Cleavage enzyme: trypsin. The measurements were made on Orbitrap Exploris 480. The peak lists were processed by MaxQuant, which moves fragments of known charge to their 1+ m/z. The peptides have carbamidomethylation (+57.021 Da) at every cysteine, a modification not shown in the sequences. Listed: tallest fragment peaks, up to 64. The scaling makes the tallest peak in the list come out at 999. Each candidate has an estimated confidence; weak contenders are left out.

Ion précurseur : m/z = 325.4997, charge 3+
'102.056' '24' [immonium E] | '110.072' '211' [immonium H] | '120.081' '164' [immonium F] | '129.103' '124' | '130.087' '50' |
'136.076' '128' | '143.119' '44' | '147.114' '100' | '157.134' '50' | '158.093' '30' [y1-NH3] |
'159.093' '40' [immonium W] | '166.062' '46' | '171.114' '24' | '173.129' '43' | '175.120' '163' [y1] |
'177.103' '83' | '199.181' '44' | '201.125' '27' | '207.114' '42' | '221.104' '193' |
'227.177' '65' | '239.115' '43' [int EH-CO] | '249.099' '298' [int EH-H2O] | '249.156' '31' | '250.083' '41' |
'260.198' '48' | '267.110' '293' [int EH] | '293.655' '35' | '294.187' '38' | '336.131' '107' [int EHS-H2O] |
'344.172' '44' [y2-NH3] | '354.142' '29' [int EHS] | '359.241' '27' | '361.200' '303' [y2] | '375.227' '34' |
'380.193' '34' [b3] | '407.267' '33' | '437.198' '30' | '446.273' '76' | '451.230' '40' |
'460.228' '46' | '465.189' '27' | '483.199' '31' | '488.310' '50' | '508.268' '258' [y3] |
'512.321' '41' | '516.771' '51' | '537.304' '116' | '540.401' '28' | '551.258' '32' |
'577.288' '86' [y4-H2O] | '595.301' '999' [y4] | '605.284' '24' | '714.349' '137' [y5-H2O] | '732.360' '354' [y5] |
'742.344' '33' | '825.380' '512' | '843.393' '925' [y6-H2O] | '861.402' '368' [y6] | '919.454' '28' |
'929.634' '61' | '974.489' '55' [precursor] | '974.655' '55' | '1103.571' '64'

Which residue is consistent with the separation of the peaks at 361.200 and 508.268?
Observed difference: 147.068. Matching residue: phenylalanine (F). Residue mass: 147.068.

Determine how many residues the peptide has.
It has 7 residues.

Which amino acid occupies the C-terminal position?
Arginine, written R.

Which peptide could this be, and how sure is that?
* IEHSFWR 99%

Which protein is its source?
DNA damage-binding protein 1 (DDB1, Q16531), residues 1068 to 1074.